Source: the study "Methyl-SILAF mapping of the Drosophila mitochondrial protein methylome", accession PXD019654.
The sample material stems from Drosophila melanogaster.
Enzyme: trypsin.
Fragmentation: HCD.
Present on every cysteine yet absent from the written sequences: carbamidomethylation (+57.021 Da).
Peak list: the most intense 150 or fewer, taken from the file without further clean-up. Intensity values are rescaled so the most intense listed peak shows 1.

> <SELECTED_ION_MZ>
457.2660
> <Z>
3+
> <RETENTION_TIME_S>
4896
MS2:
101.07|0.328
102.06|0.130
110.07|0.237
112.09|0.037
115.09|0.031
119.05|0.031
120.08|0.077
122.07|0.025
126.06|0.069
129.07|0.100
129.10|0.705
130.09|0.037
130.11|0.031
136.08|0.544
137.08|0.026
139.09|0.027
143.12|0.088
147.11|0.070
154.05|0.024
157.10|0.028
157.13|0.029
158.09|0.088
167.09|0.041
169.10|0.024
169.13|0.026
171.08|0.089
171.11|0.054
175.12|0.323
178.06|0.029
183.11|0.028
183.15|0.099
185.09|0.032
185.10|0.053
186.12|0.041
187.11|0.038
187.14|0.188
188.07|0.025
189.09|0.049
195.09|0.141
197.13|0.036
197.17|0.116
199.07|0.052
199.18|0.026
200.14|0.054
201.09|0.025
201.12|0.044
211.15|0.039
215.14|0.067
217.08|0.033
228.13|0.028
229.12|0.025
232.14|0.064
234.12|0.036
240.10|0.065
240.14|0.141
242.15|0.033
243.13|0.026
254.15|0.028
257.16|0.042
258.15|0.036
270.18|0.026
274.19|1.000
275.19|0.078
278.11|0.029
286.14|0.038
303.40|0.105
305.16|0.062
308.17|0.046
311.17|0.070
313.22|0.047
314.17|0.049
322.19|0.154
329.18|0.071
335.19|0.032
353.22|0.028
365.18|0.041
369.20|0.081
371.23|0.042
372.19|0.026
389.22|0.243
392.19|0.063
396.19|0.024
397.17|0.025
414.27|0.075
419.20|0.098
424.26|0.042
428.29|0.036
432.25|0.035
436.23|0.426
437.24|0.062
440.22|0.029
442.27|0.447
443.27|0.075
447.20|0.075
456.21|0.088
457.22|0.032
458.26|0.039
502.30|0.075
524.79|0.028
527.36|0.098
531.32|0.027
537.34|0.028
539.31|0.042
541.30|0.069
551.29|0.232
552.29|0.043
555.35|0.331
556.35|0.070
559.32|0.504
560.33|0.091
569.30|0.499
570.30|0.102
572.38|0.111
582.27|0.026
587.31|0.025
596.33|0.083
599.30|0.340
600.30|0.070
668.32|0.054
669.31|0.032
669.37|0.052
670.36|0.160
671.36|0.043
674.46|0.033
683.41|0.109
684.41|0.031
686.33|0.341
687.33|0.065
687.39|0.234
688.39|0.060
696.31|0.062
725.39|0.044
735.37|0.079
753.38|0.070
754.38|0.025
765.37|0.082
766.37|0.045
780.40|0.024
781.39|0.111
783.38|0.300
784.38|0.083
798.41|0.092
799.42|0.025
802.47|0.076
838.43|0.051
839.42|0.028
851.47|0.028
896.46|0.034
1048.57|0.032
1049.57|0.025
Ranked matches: {"KAELLQQGIDVR": "secure"}
Modified residues: none | Formula: C59H104N18O19 | Error: +2.7 ppm | Bond coverage: 10 of 11 | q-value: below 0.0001 | Protein's organism: Drosophila melanogaster | Precursor neutral mass: 1368.776 Da | Order not shown by the fragments: K1-A2
Peak identities: 175.12 [y1]; 274.19 [y2]; 389.22 [y3]; 502.30 [y4]; 559.32 [y5]; 687.39 [y6]; 200.14 [b2]; 329.18 [b3]; 442.27 [b4]; 555.35 [b5]; 683.41 [b6]; 158.09 [y1-NH3]; 257.16 [y2-NH3]; 372.19 [y3-NH3]; 669.37 [y6-H2O]; 670.36 [y6-NH3]; 335.19 [y6-H2O(2+)]; 798.41 [y7-NH3]; 183.11 [b2-NH3]; 311.17 [b3-H2O]; 424.26 [b4-H2O]; 537.34 [b5-H2O]; 851.47 [b8-NH3]; 414.27 [a4]; 527.36 [a5]; 286.14 [internal-GID]; 314.17 [internal-AEL]; 101.07 [imm. Q]; 102.06 [imm. E]; 112.09 [imm. R-NH3]; 275.19 [y2 13C]; 443.27 [b4 13C]; 556.35 [b5 13C]; 560.33 [y5 13C]; 671.36 [y6-NH3 13C]; 684.41 [b6 13C]; 688.39 [y6 13C]; 799.42 [y7-NH3 13C]
Likely also present: ESEKLPSYNFR, charge 3, m/z 457.23; its peaks: 217.08 [b2]; 322.19 [y2]; 436.23 [y3]; 587.31 [b5]; 599.30 [y4]; 686.33 [y5]; 783.38 [y6]; 896.46 [y7]